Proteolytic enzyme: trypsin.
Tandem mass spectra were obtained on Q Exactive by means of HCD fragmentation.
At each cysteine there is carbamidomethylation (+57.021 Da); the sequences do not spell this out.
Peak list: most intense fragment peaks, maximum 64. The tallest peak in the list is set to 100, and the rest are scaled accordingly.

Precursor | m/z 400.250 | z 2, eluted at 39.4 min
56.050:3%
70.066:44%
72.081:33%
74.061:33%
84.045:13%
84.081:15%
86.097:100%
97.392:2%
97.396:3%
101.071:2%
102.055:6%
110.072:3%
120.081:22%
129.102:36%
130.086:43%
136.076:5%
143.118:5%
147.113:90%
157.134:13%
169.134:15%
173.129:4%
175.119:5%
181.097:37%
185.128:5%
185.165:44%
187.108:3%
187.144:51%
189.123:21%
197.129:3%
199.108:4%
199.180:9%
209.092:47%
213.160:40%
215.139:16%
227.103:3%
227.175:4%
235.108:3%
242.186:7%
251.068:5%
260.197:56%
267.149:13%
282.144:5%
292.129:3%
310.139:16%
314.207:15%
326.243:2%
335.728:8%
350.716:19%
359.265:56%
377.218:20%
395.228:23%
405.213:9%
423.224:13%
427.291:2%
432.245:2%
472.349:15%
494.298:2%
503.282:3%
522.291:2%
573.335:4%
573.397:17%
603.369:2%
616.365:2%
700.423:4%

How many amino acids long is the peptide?
A total of 7 residues.

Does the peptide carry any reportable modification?
Modifications to report: none.

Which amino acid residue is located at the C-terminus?
Lysine, written K.

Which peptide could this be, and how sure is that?
EPTIVIK
Match confidence: very high, 99%
Other contenders: n/a

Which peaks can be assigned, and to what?
mz,ion
70.066,P immonium
72.081,V immonium
74.061,T immonium
84.045,E-H2O immonium
84.081,K-NH3 immonium
86.097,L/I immonium
102.055,a1
129.102,y1-H2O
130.086,y1-NH3
147.113,y1
185.165,internal IV-CO
187.144,internal TI-CO
197.129,internal TI-H2O
199.108,a2
209.092,b2-H2O
213.160,internal IV
215.139,internal TI
227.103,b2
242.186,y2-H2O
260.197,y2
310.139,b3-H2O
314.207,internal TIV
326.243,internal IVI
335.728,y6++
359.265,y3
423.224,b4-H2O
427.291,internal TIVI
472.349,y4
522.291,b5-H2O
573.397,y5

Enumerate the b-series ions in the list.
b2.

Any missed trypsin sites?
No.

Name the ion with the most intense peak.
m/z 86.097 is assigned as L/I immonium, that is, the immonium ion of leucine or isoleucine.